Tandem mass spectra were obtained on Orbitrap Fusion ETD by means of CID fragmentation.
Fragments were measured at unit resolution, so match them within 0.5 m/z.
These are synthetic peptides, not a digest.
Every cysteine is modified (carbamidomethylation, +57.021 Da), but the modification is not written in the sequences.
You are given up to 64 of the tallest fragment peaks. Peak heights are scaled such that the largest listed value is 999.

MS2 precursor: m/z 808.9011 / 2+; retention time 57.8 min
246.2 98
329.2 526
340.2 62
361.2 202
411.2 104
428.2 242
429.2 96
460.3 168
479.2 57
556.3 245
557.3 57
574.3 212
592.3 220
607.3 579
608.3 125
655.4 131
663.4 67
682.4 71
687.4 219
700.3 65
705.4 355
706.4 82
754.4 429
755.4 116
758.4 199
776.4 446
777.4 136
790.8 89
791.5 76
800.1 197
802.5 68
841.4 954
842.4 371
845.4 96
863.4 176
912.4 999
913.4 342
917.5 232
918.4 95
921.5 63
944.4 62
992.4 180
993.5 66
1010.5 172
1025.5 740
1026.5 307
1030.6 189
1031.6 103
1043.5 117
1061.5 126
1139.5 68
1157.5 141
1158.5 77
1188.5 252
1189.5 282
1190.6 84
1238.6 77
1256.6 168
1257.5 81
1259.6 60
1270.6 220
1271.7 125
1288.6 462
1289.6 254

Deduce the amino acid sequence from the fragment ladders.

Precursor: m/z 808.9011; charge: 2+; neutral mass: 1615.788 Da.

From the C-terminus, the y series, with water plus one proton (19.018) as its origin:
y2 246.2: +227.2 = a gap, perhaps A + R, or K/Q + V, or L/I + N
y3 361.2: +115.0 = D
y4 460.3: +99.1 = V
y5 607.3: +147.0 = F
y6 754.4: +147.1 = F
y7 841.4: +87.0 = S
y8 912.4: +71.0 = A
y9 1025.5: +113.1 = L/I
y10 1188.5: +163.0 = Y
y11 1259.6: +71.1 = A
Between the last y ion and the whole peptide (MH+): 357.2 = a gap (residues unknown)

The b series goes from the N-terminus, and its starting value is a proton (1.007):
b 429.2: +428.2 = a gap (residues unknown)
b 592.3: +163.1 = Y
b 705.4: +113.1 = L/I
b 776.4: +71.0 = A
b 863.4: +87.0 = S
b 1010.5: +147.1 = F
b 1157.5: +147.0 = F
b 1256.6: +99.1 = V
From the last b ion up to MH+ less water: 342.2 = a gap, perhaps R + W

So far the sequence reads <357.2>AYLASFFVD<227.2>, with masses in place of the unread parts. L stands for leucine or isoleucine, which have the same mass.

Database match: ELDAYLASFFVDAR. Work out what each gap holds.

- ELD: calculated 357.154, observed 357.2
- AR: calculated 227.138, observed 227.2
Calculated mass 1615.788 Da; observed 1615.788 Da.

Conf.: 0.99
What each peak is: y8 = 912.4; y7 = 841.4; y9 = 1025.5; y5 = 607.3; b7 = 776.4; y6 = 754.4; y7 isotope = 842.4; b6 = 705.4; y8 isotope = 913.4; y9 isotope = 1026.5; y10 = 1188.5; b5 = 592.3; b6-H2O = 687.4; b5-H2O = 574.3; y3 = 361.2; b7-H2O = 758.4; precursor-H2O^2 = 800.1; b9-H2O = 992.4; b8 = 863.4; b9 = 1010.5; b11 = 1256.6; y4 = 460.3; b10 = 1157.5; b7 isotope = 777.4; y5 isotope = 608.3; y6 isotope = 755.4; b4-H2O = 411.2; y2 = 246.2; b4 = 429.2; b8-H2O = 845.4; b6 isotope = 706.4; b11 isotope = 1257.5; b11-H2O = 1238.6; b10 isotope = 1158.5; b10-H2O = 1139.5; b9-H2O isotope = 993.5; b3-H2O = 340.2; y11 = 1259.6